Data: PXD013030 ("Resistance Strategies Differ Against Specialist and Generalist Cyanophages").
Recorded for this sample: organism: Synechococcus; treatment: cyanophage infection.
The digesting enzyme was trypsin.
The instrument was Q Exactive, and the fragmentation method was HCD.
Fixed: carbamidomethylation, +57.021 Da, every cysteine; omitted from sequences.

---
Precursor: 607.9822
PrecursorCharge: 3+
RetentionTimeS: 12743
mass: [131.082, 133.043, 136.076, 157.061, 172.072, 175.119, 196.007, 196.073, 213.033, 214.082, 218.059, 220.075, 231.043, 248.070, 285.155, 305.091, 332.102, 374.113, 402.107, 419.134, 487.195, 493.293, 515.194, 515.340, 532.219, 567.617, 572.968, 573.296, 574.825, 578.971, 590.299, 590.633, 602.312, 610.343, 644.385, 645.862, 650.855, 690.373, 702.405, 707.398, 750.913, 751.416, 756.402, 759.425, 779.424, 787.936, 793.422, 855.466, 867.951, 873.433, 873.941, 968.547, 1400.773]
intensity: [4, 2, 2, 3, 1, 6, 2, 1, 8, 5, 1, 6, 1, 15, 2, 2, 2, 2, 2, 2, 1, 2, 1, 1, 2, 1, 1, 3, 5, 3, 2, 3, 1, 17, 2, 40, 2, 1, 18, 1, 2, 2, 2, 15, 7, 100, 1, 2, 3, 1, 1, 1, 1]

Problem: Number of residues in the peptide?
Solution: A total of 16 residues.

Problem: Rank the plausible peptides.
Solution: SCGNLAAYLVEEALRR, 99%

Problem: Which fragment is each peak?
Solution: {"175.119": "y1+ +R", "515.340": "y4+ +ALR", "644.385": "y5+ +E", "493.293": "y8++ +LVE", "574.825": "y9++ +Y", "610.343": "y10++ +A", "645.862": "y11++ +A", "702.405": "y12++ +L", "759.425": "y13++ +N", "787.936": "y14++ +G", "867.951": "y15++ +C", "578.971": "y15+++", "248.070": "b2+ +SC", "305.091": "b3+ +G", "419.134": "b4+ +N", "532.219": "b5+ +L", "756.402": "y6-NH3+", "855.466": "y7-NH3+", "968.547": "y8-NH3+", "750.913": "y13-NH3++", "779.424": "y14-NH3++", "402.107": "b4-NH3+", "515.194": "b5-NH3+", "220.075": "a2+", "172.072": "GN internal", "218.059": "CG internal", "285.155": "GNL internal", "332.102": "CGN internal", "133.043": "Imm-C(cam)", "136.076": "Imm-Y", "751.416": "y13-NH3++ 13C"}